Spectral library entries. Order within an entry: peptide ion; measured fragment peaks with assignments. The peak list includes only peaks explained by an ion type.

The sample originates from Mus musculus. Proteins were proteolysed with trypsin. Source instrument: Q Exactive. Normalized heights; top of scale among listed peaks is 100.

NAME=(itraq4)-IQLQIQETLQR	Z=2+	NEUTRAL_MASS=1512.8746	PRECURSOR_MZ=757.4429
pk 145.108 100 = whole tag
pk 158.093 17 = y1-NH3
pk 175.119 100 = y1
pk 230.198 22 = a1
pk 242.150 40 = internal-QL
pk 258.193 40 = b1
pk 286.151 22 = y2-NH3
pk 370.209 20 = internal-QLQ
pk 386.252 62 = b2
pk 499.337 40 = b3
pk 517.310 40 = y4
pk 627.395 52 = b4
pk 774.409 39 = y6
pk 887.495 52 = y7
pk 998.528 23 = y8-NH3
pk 1015.554 58 = y8
pk 1128.637 75 = y9
pk 1239.673 31 = y10-NH3
pk 1256.696 82 = y10
Confidence: 0.99

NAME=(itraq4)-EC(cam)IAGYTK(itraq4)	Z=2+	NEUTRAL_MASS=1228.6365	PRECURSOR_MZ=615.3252
pk 136.076 7 = Imm-Y
pk 145.109 35 = whole tag
pk 246.127 13 = internal-C(cam)I-CO
pk 246.157 34 = a1
pk 274.122 5 = internal-C(cam)I
pk 274.152 46 = b1
pk 291.215 69 = y1
pk 374.252 5 = y2-H2O
pk 392.262 83 = y2
pk 406.187 26 = a2
pk 434.182 99 = b2
pk 519.271 28 = a3
pk 547.267 45 = b3
pk 555.327 28 = y3
pk 594.339 5 = y4-H2O
pk 606.320 9 = p-H2O 2+
pk 612.347 79 = y4
pk 618.304 26 = b4
pk 665.375 7 = y5-H2O
pk 675.325 26 = b5
pk 683.385 100 = y5
pk 796.469 26 = y6
pk 810.394 11 = a6
pk 838.391 6 = b6
pk 956.500 35 = y7
Confidence: 0.99